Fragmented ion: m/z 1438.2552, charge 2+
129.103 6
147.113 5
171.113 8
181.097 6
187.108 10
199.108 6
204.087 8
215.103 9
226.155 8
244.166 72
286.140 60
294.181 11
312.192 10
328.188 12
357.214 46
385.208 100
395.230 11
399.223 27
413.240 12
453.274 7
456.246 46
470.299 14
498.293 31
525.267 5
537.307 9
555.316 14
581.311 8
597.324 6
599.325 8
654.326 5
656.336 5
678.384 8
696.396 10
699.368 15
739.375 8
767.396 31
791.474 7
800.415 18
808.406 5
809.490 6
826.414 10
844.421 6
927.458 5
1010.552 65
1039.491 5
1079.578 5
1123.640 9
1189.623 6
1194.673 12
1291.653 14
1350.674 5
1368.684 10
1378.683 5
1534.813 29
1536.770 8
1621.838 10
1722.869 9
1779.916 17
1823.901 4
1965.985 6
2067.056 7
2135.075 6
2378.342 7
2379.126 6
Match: AVDVIPTITWGTSPQDALPITGSVPDPK
Confidence in the match: 99%
Elemental formula: C130H207N31O42; Calculated mass: 2874.5015 Da; Error: -2.0 ppm; Bond coverage: 19 of 27; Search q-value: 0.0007; Species: Saccharomyces cerevisiae; Precursor neutral mass: 2874.496 Da
Fragment matches: {"y(1)-H2O": 129.103, "y(1)": 147.113, "b(2)": 171.113, "internal PT-H2O": 181.097, "internal SV": 187.108, "internal PT": 199.108, "internal VD": 215.103, "y(2)-H2O": 226.155, "y(2)": 244.166, "b(3)": 286.140, "internal IPT-H2O": 294.181, "internal IPT": 312.192, "internal DVI": 328.188, "a(4)": 357.214, "b(4)": 385.208, "internal PTIT": 413.240, "y(4)": 456.246, "a(5)": 470.299, "b(5)": 498.293, "internal PQDAL": 525.267, "y(5)-H2O": 537.307, "y(5)": 555.316, "internal PTITWG": 656.336, "b(7)-H2O": 678.384, "b(7)": 696.396, "y(7)": 699.368, "b(8)-H2O": 791.474, "y(8)": 800.415, "y(10)": 1010.552, "y(11)": 1123.640, "y(23)^2": 1189.623, "y(12)": 1194.673, "y(15)": 1534.813, "y(16)": 1621.838, "y(18)": 1779.916, "y(19)": 1965.985, "y(20)": 2067.056}

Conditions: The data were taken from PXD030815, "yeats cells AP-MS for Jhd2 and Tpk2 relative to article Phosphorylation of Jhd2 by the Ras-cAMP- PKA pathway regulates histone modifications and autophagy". Organism of origin: Saccharomyces cerevisiae. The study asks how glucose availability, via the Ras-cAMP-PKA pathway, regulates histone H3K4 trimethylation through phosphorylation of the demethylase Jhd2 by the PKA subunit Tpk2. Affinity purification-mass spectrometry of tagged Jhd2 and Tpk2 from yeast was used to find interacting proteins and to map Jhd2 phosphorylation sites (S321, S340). The protease used was trypsin. Fragmentation by HCD; spectra measured on Q Exactive HF.